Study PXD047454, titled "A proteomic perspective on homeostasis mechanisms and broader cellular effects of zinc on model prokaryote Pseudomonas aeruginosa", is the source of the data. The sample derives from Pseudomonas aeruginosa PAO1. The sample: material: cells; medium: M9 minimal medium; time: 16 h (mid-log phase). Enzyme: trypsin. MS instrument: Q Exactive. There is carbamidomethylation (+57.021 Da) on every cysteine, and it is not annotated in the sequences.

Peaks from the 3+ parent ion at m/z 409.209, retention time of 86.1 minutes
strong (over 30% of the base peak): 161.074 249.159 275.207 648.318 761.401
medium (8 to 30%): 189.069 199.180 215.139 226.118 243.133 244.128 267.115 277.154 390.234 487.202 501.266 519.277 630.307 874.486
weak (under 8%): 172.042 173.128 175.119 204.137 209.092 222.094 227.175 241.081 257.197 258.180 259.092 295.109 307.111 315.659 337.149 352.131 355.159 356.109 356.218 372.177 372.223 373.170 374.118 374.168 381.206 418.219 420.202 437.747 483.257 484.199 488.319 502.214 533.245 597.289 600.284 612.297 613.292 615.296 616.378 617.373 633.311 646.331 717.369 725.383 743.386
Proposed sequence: GMYLLEEDKK [0.99]
PTMs: none
Elemental formula: C54H88N12O18S
Calculated mass: 1224.6060 Da
Bond coverage: 7 of 9
Organism: Pseudomonas aeruginosa
Residues whose order the peaks leave open: G1-M2
Explained peaks: 161.074 [a2], 189.069 [b2], 199.180 [int LL-CO], 215.139 [int LE-CO], 227.175 [int LL], 241.081 [int EE-H2O], 243.133 [int LE], 244.128 [int DK], 249.159 [int YL-CO], 257.197 [y2-H2O], 258.180 [y2-NH3], 259.092 [int EE], 267.115 [int MY-CO], 275.207 [y2], 277.154 [int YL], 295.109 [int MY], 315.659 [y5-H2O 2+], 352.131 [b3], 355.159 [int EDK-H2O], 356.109 [int EED-H2O], 356.218 [int LLE], 372.177 [int LEE], 372.223 [y3-H2O], 373.170 [int EDK], 374.118 [int EED], 381.206 [y6 2+], 390.234 [y3], 437.747 [y7 2+], 487.202 [int LEED], 501.266 [y4-H2O], 502.214 [int EEDK], 519.277 [y4], 630.307 [y5-H2O], 648.318 [y5], 743.386 [y6-H2O], 761.401 [y6], 874.486 [y7]